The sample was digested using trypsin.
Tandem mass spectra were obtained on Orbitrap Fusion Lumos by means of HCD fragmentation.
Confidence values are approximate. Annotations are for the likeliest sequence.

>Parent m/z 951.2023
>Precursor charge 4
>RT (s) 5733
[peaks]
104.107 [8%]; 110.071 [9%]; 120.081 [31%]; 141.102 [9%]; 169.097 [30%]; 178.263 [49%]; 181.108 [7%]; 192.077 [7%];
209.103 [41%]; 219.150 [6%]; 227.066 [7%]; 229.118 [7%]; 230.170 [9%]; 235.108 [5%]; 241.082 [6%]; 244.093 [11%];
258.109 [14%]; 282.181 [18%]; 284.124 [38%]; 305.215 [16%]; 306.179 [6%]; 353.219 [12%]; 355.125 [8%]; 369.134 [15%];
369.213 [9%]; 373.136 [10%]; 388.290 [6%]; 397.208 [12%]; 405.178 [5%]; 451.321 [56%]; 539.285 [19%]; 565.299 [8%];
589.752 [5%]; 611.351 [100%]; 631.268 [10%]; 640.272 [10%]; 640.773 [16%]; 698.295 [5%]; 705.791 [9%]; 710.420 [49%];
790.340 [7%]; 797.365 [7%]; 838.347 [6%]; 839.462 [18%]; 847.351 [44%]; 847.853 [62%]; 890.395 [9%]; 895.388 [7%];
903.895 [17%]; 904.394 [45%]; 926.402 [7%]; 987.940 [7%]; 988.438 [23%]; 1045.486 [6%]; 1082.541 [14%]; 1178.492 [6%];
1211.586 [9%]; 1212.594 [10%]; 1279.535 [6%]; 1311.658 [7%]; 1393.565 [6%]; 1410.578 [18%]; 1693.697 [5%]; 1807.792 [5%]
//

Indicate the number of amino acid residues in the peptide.
Its length is 31 residues.

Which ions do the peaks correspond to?
- 451.321: y1 +K(tmtpro)
- 611.351: y2 +C(cam)
- 306.179: y2++
- 710.420: y3 +V
- 839.462: y4 +E
- 1082.541: y6 +DQ
- 1211.586: y7 +E
- 209.103: b2 +AH
- 369.134: b3 +C(cam)
- 698.295: b6 +LSE
- 797.365: b7 +V
- 926.402: b8 +E
- 1178.492: b10 +HD
- 589.752: b10++
- 1279.535: b11 +T
- 640.272: b11++
- 1410.578: b12 +M
- 705.791: b12++
- 1693.697: b15 +PAD
- 847.351: b15++
- 903.895: b16++ +L
- 987.940: b18++ +PA
- 988.438: b27+++
- 631.268: b11-H2O++
- 838.347: b15-H2O++
- 181.108: a2
- 141.102: internal-PA-CO
- 169.097: internal-PA
- 229.118: internal-EV
- 244.093: internal-DQ
- 258.109: internal-QE
- 282.181: internal-LPA
- 284.124: internal-PAD
- 353.219: internal-PAIA
- 355.125: internal-EDQ-H2O
- 373.136: internal-EDQ
- 397.208: internal-PADL
- 405.178: internal-AADF
- 539.285: internal-PAIAAD
- 565.299: internal-PADLPA
- 110.071: H immonium
- 120.081: F immonium
- 305.215: cleaved tag
- 640.773: b11++ iso1
- 847.853: b15++ iso1
- 1212.594: y7 iso1

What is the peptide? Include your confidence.
AHC(cam)LSEVEHDTMPADLPAIAADFVEDQEVC(cam)K(tmtpro) - 99%

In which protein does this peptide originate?
Albumin (Alb, P07724), residues 311 to 341.